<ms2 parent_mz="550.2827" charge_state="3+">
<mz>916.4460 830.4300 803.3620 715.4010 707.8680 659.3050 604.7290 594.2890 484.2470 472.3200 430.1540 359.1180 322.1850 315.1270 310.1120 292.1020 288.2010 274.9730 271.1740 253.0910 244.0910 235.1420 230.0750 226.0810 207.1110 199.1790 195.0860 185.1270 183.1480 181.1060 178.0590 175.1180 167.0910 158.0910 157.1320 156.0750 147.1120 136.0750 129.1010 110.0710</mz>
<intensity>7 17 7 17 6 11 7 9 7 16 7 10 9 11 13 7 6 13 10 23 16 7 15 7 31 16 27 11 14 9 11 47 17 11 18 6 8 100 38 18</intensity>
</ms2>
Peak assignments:
m/z 175.12: y1 +R
m/z 288.20: y2 +I
m/z 472.32: y4 +AL
m/z 715.40: y6 +NE
m/z 830.43: y7 +D
m/z 484.25: y8 2+ +H
m/z 594.29: y10 2+ +YG
m/z 707.87: y12 2+ +KV
m/z 158.09: y1-NH3
m/z 271.17: y2-NH3
m/z 207.11: a2
m/z 157.13: internal AL-CO
m/z 167.09: internal GH-CO
m/z 185.13: internal AL
m/z 195.09: internal GH
m/z 226.08: internal NE-H2O
m/z 230.08: internal DN
m/z 244.09: internal NE
m/z 253.09: internal HD
m/z 310.11: internal GHD
m/z 315.13: internal NEA
m/z 359.12: internal DNE
m/z 430.15: internal DNEA
m/z 110.07: imm H
m/z 136.08: imm Y
First choice: AYKVYGHDNEALIR
Chance of being right: 0.99
Modified residues: none
Molecular formula: C74H113N21O22
Bond coverage: 8 of 13
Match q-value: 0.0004
Protein's organism: Mytilus galloprovincialis
Neutral mass: 1647.826 Da

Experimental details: The sample analysed here came from Mytilus galloprovincialis. Marine mussels were exposed for 3 days to benzo[a]pyrene, fullerene (nC60) or mixtures of benzo[a]pyrene with 1 mg/L nC60, against a DMSO vehicle control, to study the interaction of the two contaminants. Label-free shotgun proteomics of digestive gland tissue (3 pooled mussels per replicate) was used alongside DNA damage biomarkers and chemical uptake measurements. Sample details: material: digestive gland. The peptides come from proteins digested with trypsin. Spectra were acquired on LTQ Orbitrap Velos.